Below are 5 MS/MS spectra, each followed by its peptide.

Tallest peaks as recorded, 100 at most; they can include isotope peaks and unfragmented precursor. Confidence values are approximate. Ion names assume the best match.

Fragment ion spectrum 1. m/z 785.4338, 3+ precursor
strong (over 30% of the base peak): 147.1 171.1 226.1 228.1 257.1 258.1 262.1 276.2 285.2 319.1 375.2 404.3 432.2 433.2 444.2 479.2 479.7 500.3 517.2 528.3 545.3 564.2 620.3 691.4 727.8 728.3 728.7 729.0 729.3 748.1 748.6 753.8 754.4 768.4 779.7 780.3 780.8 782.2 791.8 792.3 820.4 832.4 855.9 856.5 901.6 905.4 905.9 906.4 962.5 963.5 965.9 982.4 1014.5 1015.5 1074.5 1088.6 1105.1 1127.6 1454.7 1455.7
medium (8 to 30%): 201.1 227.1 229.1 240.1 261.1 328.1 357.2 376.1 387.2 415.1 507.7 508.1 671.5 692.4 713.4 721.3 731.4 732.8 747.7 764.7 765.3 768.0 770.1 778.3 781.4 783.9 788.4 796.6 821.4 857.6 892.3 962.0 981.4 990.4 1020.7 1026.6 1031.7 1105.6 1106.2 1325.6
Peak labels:
147.1 y1
276.2 y2
375.2 y3
620.3 y6
691.4 y7
820.4 y8
1014.5 y10
507.7 y10++
1127.6 y11
564.2 y11++
1454.7 y14
727.8 y14++
792.3 y15++
855.9 y16++
905.9 y17++
962.5 y18++
747.7 y21+++
171.1 b2
285.2 b3
432.2 b4
545.3 b5
768.4 b14++
832.4 b15++
990.4 b19++
1105.1 b21++
357.2 y3-H2O
1026.6 y19-H2O++
415.1 b4-NH3
754.4 b7-H2O
981.4 b19-H2O++
257.1 a3
528.3 y15+++ or b5-NH3
779.7 parent-H2O+++
433.2 b4 isotope
692.4 y7 isotope
821.4 y8 isotope
1015.5 y10 isotope
1455.7 y14 isotope
Likeliest peptide: IGNFIVKKPMVLGHEASGTVEK
Confidence in the match: 99%
Close rivals: -
PTMs: none
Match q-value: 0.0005
Source protein: Sorbitol dehydrogenase (SORD, Q00796)

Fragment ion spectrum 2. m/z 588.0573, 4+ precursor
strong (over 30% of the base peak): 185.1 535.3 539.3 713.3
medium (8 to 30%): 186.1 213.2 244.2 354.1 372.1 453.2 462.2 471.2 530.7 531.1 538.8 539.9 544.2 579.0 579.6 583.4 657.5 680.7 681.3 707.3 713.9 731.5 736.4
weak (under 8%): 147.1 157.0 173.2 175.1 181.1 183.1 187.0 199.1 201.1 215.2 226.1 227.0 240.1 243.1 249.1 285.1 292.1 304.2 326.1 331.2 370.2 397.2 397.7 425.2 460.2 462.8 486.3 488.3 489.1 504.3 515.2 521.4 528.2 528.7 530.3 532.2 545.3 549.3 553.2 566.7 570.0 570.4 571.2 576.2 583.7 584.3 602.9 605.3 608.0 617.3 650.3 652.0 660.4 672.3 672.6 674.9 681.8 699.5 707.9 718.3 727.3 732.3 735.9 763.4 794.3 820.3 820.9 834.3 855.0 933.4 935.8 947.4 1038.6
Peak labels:
147.1 y1
244.2 y2
331.2 y3
544.2 y5
657.5 y6
462.2 y8++
1038.6 y9
680.7 y19+++
713.3 y20+++
213.2 b2
397.2 b4
713.9 b14++
185.1 a2
Likeliest peptide: VIPSANKSSEQGLDEHINVSPK
Confidence in the match: 99%
Close rivals: -
PTMs: none
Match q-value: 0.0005
Source protein: Sciellin (SCEL, O95171)

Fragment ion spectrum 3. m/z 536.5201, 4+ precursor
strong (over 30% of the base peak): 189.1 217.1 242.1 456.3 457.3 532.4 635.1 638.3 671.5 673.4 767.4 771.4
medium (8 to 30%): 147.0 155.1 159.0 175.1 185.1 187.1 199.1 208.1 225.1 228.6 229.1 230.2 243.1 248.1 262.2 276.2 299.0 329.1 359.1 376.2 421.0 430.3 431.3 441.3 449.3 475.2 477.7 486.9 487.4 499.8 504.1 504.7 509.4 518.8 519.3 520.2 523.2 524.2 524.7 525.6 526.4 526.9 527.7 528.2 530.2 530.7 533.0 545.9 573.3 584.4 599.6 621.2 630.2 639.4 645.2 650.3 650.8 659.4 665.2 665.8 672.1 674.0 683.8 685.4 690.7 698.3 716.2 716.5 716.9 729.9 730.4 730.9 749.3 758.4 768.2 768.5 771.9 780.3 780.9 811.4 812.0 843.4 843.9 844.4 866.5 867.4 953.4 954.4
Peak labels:
147.0 y1
248.1 y2
376.2 y3
523.2 y4
638.3 y5
767.4 y6
866.5 y7
953.4 y8
843.4 y14++
635.1 y16+++
242.1 b2
329.1 b3
768.2 y6 isotope
Likeliest peptide: LQSELKTM(+15.99)QDSVEDFKTK
Confidence in the match: 99%
Close rivals: -
PTMs: oxidation on M8
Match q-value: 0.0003
Source protein: Keratin, type II cytoskeletal 4 (KRT4, P19013)

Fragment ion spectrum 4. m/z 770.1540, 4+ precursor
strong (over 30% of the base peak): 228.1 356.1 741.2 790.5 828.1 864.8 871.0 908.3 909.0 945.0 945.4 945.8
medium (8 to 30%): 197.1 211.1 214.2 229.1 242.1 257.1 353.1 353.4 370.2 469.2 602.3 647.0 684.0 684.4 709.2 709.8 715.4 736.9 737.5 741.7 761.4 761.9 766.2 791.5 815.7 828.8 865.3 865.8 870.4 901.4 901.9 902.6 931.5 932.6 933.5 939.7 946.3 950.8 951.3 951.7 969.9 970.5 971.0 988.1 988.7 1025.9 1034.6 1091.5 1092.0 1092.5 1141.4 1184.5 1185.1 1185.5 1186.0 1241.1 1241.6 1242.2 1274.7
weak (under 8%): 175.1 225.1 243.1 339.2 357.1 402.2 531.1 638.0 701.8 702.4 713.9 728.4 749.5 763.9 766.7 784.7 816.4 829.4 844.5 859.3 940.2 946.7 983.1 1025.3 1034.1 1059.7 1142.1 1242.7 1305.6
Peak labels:
175.1 y1
402.2 y3
531.1 y4
602.3 y5
715.4 y6
844.5 y7
931.5 y8
1059.7 y9
1274.7 y11
638.0 y11++
815.7 y14++
901.4 y16++
969.9 y17++
1034.1 y18++
1092.0 y19++
1141.4 y20++
761.4 y20+++
1185.1 y21++
790.5 y21+++
1241.6 y22++
828.1 y22+++
908.3 y24+++
228.1 b2
356.1 b3
469.2 b4
902.6 b16++
749.5 y13-H2O++
211.1 b2-NH3
339.2 b3-NH3
829.4 b15-H2O++
357.1 b3 isotope
932.6 y8 isotope
Likeliest peptide: VQQLQISVDQHGDNLKNTKSEIAELNR
Confidence in the match: 99%
Close rivals: -
PTMs: none
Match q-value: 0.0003
Source protein: Keratin, type II cytoskeletal 4 (KRT4, P19013)

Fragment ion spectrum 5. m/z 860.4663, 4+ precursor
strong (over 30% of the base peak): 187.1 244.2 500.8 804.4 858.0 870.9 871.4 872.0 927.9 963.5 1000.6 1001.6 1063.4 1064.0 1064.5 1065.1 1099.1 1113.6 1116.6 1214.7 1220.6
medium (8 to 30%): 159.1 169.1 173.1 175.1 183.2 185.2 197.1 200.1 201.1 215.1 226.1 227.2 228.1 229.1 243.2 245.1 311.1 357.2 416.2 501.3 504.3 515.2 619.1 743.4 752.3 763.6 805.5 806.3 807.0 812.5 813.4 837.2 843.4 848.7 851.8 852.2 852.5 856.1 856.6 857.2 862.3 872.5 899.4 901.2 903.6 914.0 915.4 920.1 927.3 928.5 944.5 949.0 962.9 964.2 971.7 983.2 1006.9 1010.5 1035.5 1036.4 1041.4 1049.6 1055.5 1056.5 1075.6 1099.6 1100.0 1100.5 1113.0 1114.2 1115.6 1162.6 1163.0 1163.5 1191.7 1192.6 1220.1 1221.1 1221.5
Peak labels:
244.2 y2
357.2 y3
504.3 y4
804.4 y7
903.6 y8
1000.6 y9
500.8 y9++
1115.6 y10
1214.7 y11
914.0 y18++
228.1 b2
899.4 b8
807.0 b14++
870.9 b15++
927.9 b16++
963.5 b17++
1064.0 b20++
1113.6 b21++
1162.6 b22++
1220.6 b23++
227.2 y2-NH3
200.1 a2
856.1 parent-H2O++++
805.5 y7 isotope
1001.6 y9 isotope
Likeliest peptide: NLIDRETGMRLLEAQIASGGVVDPVNSVFLPK
Confidence in the match: 99%
Close rivals: -
PTMs: none
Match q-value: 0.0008
Source protein: Desmoplakin (DSP, P15924)

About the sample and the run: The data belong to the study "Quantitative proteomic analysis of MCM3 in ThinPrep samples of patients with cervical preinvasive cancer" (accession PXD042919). The sample was obtained from Homo sapiens. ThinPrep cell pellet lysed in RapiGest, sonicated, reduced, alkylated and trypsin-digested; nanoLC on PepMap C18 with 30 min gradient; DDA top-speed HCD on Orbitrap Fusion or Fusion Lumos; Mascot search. Enzyme used for proteolysis: trypsin. Fragment masses are of low resolution, good to about 0.5 m/z.